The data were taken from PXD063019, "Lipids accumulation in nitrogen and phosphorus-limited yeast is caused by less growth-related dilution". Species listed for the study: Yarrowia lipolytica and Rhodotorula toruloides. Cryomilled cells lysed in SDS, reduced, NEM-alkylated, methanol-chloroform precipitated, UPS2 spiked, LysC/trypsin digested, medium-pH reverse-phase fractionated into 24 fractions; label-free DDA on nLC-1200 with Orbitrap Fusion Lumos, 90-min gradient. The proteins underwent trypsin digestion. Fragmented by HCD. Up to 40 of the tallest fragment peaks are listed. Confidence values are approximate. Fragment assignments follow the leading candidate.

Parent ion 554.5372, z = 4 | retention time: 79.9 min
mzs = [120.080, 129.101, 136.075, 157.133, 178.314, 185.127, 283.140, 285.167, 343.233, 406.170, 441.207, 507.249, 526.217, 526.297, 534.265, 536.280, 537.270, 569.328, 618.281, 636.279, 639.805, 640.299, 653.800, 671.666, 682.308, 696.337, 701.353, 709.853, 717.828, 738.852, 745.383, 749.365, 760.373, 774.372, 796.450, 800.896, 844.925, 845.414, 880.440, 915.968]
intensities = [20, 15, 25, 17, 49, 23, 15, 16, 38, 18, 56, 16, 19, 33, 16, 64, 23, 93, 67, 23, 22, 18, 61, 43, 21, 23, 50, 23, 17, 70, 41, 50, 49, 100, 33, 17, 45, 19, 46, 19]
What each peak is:
343.233	y_3
569.328	y_5
285.167	y_5++
796.450	y_8
709.853	y_14++
745.383	y_15++
844.925	y_17++
880.440	y_18++
915.968	y_19++
185.127	b_2
129.101	y_1-H2O
701.353	y_14-NH3++
800.896	y_16-NH3++
157.133	a_2
First choice: IAEAAAAQASALEALGAVPEPVK with a calcium ion in place of two protons (+37.947 Da) (unlocalised)
Match confidence: 0.40
Close rivals: none